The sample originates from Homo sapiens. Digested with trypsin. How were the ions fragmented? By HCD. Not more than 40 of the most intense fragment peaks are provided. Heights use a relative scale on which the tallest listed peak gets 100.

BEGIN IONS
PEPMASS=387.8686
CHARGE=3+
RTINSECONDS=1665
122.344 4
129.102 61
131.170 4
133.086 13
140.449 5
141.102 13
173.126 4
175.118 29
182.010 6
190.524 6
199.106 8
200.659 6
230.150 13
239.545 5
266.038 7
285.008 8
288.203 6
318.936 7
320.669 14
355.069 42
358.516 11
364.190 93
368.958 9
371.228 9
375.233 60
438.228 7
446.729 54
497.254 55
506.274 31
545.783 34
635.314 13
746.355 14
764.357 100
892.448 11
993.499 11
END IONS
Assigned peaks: 175.118 -> y1 +R, 288.203 -> y2 +L, 375.233 -> y3 +S, 506.274 -> y4 +M, 635.314 -> y5 +E, 764.357 -> y6 +E, 892.448 -> y7 +K, 446.729 -> y7²⁺, 993.499 -> y8 +T, 497.254 -> y8²⁺, 545.783 -> y9²⁺ +P, 364.190 -> y9³⁺, 746.355 -> y6-H2O, 141.102 -> a2, 199.106 -> internal PT, 230.150 -> internal TK
Sequences that fit:
#1 APTKEEMSLR | 99%
PTMs: none | Molecular formula: C48H84N14O17S | Monoisotopic mass: 1160.5860 Da | Error: -1.7 ppm | Cleavages seen: 9 of 9 | From protein: Abnormal spindle-like microcephaly-associated protein (ASPM, Q8IZT6) | Protein positions: 745-754 | Species: Homo sapiens | Observed mass: 1160.584 Da | Order not shown by the fragments: none